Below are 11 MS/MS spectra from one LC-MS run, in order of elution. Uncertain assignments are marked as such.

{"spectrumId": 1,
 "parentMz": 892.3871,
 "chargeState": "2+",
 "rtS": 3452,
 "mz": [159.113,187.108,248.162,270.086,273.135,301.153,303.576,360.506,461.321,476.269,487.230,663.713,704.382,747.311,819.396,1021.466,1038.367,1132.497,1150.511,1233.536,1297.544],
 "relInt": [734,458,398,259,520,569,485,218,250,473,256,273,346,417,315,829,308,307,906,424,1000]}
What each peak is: 248.162: y2; 476.269: y4; 704.382: y6; 1021.466: y9; 1150.511: y10; 1297.544: y11; 187.108: b2; 301.153: b3; 487.230: b4; 1132.497: y10-18; 159.113: a2
Possible identities: {"SVNWM(ox)EDSDVEDLTK": 0.99}

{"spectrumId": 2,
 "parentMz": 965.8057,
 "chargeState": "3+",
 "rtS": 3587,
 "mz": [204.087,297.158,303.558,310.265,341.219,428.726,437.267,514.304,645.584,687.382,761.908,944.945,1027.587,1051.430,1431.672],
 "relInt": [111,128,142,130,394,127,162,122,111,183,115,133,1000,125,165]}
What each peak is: 341.219: y3; 437.267: y8^2; 1027.587: y10; 514.304: y10^2; 1051.430: b10; 297.158: int(PGAA)
Possible identities: {"GPQSNYGSPYPGAATFGSQPGPPQPLPPK selected as M+1": 0.30, "GPQSN(deam)YGSPYPGAATFGSQPGPPQPLPPK": 0.15, "GPQSNYGSPYPGAATFGSQ(deam)PGPPQPLPPK": 0.05, "something else": 0.50}
Deamidation and a 13C precursor both add about 1 Da.

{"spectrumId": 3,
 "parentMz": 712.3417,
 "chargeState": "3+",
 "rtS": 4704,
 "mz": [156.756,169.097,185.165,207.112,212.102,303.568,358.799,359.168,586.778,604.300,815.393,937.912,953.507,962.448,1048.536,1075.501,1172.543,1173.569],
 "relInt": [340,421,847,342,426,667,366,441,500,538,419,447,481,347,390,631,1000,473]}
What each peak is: 1075.501: y9; 1172.543: y10; 586.778: y10^2; 604.300: b5; 815.393: b7; 962.448: b8; 185.165: a2; 169.097: int(PA); 212.102: int(PN)
Possible identities: {"VLFEDPNFPATDDSLYYK selected as M+1": 0.60, "something else": 0.40}

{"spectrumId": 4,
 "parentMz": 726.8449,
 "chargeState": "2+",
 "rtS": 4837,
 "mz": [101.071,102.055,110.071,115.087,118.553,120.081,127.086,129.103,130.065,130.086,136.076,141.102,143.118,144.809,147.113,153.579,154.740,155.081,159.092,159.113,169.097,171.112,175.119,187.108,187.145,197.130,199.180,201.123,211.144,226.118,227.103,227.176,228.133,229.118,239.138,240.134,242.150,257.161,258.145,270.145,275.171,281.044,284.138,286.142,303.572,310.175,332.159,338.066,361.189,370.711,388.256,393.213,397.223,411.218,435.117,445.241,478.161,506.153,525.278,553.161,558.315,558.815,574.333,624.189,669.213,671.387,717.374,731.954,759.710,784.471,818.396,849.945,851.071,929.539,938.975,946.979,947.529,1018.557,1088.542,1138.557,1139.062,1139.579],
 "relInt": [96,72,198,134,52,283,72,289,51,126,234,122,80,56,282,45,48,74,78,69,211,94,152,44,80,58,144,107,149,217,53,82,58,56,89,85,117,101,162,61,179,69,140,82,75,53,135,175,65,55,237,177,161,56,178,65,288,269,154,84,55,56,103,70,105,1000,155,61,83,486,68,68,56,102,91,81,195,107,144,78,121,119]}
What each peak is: 147.113: y1; 275.171: y2; 388.256: y3; 574.333: y4; 671.387: y5; 784.471: y6; 947.529: y7; 558.315: y9^2; 281.044: b2; 338.066: b3; 435.117: b4; 506.153: b5; 669.213: b6; 129.103: y1-18; 130.086: y1-17; 257.161: y2-18; 258.145: y2-17; 478.161: a5; 226.118: int(GPA); 332.159: int(PAY); 397.223: int(LPW); 445.241: int(PAYL); 525.278: int(PWLQ); 101.071: Q immonium; 102.055: E immonium; 136.076: Y immonium; 159.092: W immonium; 558.815: y9^2 13C
Possible identities: {"C(triox)EGPAYLPWLQK": 0.85, "something else": 0.15}

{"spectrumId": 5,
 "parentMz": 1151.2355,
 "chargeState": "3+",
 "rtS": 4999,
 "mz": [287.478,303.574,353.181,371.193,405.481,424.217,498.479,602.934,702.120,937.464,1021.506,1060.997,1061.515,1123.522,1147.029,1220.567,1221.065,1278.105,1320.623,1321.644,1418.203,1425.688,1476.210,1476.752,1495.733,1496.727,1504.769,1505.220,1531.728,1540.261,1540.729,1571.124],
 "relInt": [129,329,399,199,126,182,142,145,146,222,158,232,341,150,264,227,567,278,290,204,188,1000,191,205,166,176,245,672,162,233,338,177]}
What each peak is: 1060.997: y19^2; 1147.029: y21^2; 1220.567: y22^2; 1320.623: y24^2; 1425.688: y26^2; 1476.210: y27^2; 1540.261: y29^2; 371.193: b3; 1495.733: y14-17; 1531.728: y29-17^2; 353.181: b3-18; 424.217: b4-18; 1221.065: y22^2 13C; 1496.727: y14-17 13C
Possible identities: {"ELQAGTPLSLFGDTYESQVMVHGQGSSEGLRR selected as M+2": 0.60, "something else": 0.40}

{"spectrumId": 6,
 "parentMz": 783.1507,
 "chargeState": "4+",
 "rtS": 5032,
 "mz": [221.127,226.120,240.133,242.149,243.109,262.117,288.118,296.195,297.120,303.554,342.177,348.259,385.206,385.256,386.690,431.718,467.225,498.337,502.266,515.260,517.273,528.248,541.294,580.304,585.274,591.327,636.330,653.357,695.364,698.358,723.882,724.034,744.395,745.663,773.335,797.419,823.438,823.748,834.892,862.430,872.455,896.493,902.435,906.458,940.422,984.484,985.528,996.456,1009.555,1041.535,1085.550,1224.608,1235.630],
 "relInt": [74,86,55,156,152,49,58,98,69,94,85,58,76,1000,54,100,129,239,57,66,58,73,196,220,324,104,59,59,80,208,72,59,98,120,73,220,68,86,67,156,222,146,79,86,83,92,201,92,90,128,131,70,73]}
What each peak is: 528.248: y4; 585.274: y5; 698.358: y6; 797.419: y7; 896.493: y8; 1041.535: y19^2; 823.438: y23^3; 342.177: b4
Possible identities: {"VANGAFTGEISPGM(ox)IKDLGATWVVLGHSER selected as M+1": 0.60, "VANGAFTGEISP(ox)GMIKDLGATWVVLGHSER selected as M+1": 0.20, "VANGAFTGEISPGMIKDLGATW(ox)VVLGHSER selected as M+1": 0.05, "something else": 0.15}
The site of the modification is ambiguous.

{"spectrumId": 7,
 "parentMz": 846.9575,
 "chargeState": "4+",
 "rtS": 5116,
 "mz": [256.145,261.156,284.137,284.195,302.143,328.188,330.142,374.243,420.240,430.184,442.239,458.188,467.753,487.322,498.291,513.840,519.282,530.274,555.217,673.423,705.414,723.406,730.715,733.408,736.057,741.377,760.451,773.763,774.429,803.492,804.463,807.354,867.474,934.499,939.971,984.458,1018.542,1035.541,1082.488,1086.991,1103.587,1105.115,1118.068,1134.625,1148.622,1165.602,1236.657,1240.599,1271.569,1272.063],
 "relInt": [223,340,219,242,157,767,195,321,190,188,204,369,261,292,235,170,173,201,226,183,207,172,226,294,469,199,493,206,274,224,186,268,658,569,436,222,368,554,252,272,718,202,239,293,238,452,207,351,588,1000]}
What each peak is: 261.156: y2; 374.243: y3; 487.322: y4; 673.423: y6; 760.451: y7; 934.499: y8; 467.753: y8^2; 1035.541: y9; 1148.622: y10; 867.474: b7; 1118.068: b20^2; 1018.542: y9-17; 1165.602: b21-18^2; 284.195: int(GLL)
Possible identities: {"LKDHM(ox)LIPVSNSELEKVDGLLTC(pam)SSVLINK selected as M+2": 0.85, "something else": 0.15}

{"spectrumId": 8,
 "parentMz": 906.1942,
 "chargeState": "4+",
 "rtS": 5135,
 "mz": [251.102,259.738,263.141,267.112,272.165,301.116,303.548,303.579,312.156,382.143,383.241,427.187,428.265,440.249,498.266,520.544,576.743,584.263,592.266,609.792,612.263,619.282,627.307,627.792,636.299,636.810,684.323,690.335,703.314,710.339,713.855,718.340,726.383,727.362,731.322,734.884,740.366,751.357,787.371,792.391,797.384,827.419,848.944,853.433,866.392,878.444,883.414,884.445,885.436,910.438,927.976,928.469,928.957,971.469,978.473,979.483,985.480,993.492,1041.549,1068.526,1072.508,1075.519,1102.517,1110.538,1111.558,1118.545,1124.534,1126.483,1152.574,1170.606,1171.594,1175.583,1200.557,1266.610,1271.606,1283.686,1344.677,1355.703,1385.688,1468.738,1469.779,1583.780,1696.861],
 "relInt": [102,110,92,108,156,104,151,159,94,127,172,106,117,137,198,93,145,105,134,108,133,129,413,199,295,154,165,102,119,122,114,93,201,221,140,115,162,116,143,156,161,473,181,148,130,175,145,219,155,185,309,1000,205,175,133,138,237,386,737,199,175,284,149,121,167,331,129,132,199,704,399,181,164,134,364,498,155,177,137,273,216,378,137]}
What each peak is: 383.241: y3; 498.266: y4; 627.307: y5; 726.383: y6; 827.419: y7; 928.469: y8; 1041.549: y9; 1170.606: y10; 1283.686: y11; 1468.738: y13; 734.884: y13^2; 1583.780: y14; 792.391: y14^2; 1696.861: y15; 848.944: y15^2; 884.445: y16^2; 927.976: y17^2; 993.492: y18^2; 1118.545: y20^2; 440.249: b4; 740.366: b6; 797.384: b7; 971.469: b9; 1072.508: b10; 1200.557: b11; 1271.606: b12; 636.299: b12^2; 883.414: b16^2; 1152.574: y10-18; 592.266: b11-17^2; 627.792: b12-17^2; 684.323: b13-17^2; 727.362: b14-18^2; 1124.534: b21-18^2; 251.102: int(SY); 301.116: int(DNA); 312.156: int(PDV); 382.143: int(SYM)
Possible identities: {"KPDVNWGSSTQALSYMSALDNALELTTVEDHVK selected as M+2": 0.99}

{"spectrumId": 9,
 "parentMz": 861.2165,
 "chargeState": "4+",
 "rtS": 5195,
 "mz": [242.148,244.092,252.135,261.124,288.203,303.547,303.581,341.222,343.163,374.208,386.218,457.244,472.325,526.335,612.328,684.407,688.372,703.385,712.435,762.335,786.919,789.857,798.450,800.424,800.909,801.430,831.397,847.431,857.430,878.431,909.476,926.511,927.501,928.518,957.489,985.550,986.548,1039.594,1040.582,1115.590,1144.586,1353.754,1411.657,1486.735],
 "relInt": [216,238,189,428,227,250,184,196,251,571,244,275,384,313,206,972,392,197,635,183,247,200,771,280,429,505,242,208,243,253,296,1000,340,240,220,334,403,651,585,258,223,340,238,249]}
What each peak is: 288.203: y2; 472.325: y4; 684.407: y6; 798.450: y7; 926.511: y8; 1039.594: y9; 1353.754: y12; 526.335: b5; 712.435: b7; 985.550: b9; 1486.735: b13; 909.476: y8-17; 244.092: int(EN); 261.124: int(PY); 341.222: int(QVL); 374.208: int(IPY); 688.372: int(PYITNV); 986.548: b9 13C
Possible identities: {"KGQVLSVC(pam)VEEENIIPYITNVLQNPDLALR selected as M+3": 0.85, "something else": 0.15}

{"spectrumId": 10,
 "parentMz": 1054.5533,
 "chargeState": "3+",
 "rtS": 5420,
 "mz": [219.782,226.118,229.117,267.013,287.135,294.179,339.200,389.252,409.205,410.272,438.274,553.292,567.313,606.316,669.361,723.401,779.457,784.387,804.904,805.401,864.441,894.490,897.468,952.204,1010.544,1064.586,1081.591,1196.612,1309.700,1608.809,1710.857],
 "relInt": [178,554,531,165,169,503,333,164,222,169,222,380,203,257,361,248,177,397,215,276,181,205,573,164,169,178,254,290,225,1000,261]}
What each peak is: 294.179: y2; 409.205: y3; 669.361: y5; 784.387: y6; 897.468: y7; 1010.544: y8; 1081.591: y9; 1196.612: y10; 1309.700: y11; 1608.809: y14; 804.904: y14^2; 229.117: b2; 567.313: b5; 779.457: b7; 894.490: b8; 1064.586: b10; 226.118: int(PQ); 287.135: int(SAQ); 339.200: int(LPQ); 553.292: int(PQLVD); 805.401: y14^2 13C
Possible identities: {"EVLPQLVDAVTSAQTPDSLDAILDFLDFK selected as M+1": 0.98}

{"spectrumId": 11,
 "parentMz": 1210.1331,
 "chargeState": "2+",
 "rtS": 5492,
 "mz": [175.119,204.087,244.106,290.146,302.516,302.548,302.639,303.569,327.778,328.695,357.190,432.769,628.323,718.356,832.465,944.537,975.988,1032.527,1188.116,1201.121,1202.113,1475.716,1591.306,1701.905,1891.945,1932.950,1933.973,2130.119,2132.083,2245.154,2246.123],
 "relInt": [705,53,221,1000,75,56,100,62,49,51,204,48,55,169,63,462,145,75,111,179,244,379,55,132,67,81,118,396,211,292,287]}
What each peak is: 175.119: y1; 290.146: y2; 944.537: y8; 244.106: b2; 357.190: b3; 718.356: b6; 1475.716: b13; 1701.905: b15; 2130.119: b19; 2245.154: b20; 1932.950: y17-17; 1201.121: precursor-18^2
Possible identities: {"GWILPEMPSLITDILLSLDDR + a sodium ion in place of a proton (+21.982 Da) (site open)": 0.40, "something else": 0.60}

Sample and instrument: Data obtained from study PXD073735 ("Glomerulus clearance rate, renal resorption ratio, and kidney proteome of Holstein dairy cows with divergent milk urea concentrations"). Sampled organism(s): Bos taurus. Experimental condition: strain: German Holstein; material: kidney cortex and medulla; medium: total mixed ration, 15% crude protein. The peptides result from digestion with trypsin. Acquisition was done on Q Exactive HF.